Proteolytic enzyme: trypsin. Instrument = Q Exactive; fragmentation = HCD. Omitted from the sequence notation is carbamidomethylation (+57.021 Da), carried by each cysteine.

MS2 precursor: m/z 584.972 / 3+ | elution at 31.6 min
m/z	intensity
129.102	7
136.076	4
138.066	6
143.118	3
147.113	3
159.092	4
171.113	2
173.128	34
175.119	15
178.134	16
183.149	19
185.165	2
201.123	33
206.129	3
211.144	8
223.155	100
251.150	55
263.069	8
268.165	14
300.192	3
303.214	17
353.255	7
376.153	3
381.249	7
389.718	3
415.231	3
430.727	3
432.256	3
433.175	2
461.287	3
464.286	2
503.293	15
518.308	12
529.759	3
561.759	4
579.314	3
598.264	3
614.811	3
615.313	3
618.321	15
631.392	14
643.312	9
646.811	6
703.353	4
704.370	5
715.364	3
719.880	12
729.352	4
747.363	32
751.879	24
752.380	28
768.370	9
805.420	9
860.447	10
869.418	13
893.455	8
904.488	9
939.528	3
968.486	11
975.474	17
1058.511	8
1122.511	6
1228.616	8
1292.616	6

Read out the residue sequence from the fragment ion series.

Precursor m/z 584.972 at 3+ works out to 1751.894 Da neutral mass.

y ions in order from the C-terminus, measured from water plus a proton (19.018):
y1 175.119: +156.101 = R
y2 303.214: +128.095 = K
y3 432.256: +129.042 = E
y4 503.293: +71.037 = A
y5 618.321: +115.028 = D
y6 747.363: +129.042 = E
y7 860.447: +113.084 = L/I
y8 975.474: +115.027 = D
y9 1122.511: +147.037 = M(+15.99)
y11 1292.616: +170.105 = a gap that may be A + V, or G + L/I (this step gives no order)
Whole peptide (MH+) minus the last y ion: 460.29 = a gap of unknown composition

Stepping through the b ions from the N-terminus, beginning from a proton (1.007):
b2 251.150: +250.143 = a gap that may be H + L/I (this step gives no order)
b4 461.287: +210.137 = a gap that may be L/I + P (this step gives no order)
b5 518.308: +57.021 = G
b6 631.392: +113.084 = L/I
b8 893.455: +262.063 = a gap that may be D + M(+15.99), or M + M (this step gives no order)

These steps get as far as (250.143 Da)(210.137 Da)GLM[Oxidation]DLEDAEKR, leaving the gaps open. Mass does not tell L from I, so L stands for either.

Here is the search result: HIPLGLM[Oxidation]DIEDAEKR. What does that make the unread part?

250.143 = HI (calculated 250.143)
210.137 = PL (calculated 210.137)
Peptide mass: 1751.888 Da (calculated).

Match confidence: 0.99
Assigned peaks: int. LG-CO 143.118, int. LG 171.113, y1 175.119, int. IP-CO 183.149, int. IP 211.144, a2 223.155, b2 251.150, int. M[Oxidation]D 263.069, int. PLG 268.165, y2 303.214, int. LM[Oxidation]D 376.153, int. IPLG 381.249, b7^2+ 389.718, y3-NH3 415.231, y7^2+ 430.727, y3 432.256, int. GLM[Oxidation]D 433.175, b4 461.287, y4 503.293, b5 518.308, y9-CH4SO^2+ 529.759, y9^2+ 561.759, y11-CH4SO^2+ 614.811, y11-CH4SO^2+ isotope 615.313, y5 618.321, b6 631.392, int. PLGLM[Oxidation]D 643.312, y11^2+ 646.811, y12^2+ 703.353, y13-CH4SO^2+ 719.880, y6-H2O 729.352, y6 747.363, y13^2+ 751.879, y13^2+ isotope 752.380, y7 860.447, b8 893.455, y8 975.474, y9-CH4SO 1058.511, y9 1122.511, y11-CH4SO 1228.616, y11 1292.616
Another precursor seems to contribute: TVVTGIEM[Oxidation]FR (2+, m/z 584.81): b2 201.123, b3 300.192, y4 598.264, y6 768.370, y7 869.418, y8 968.486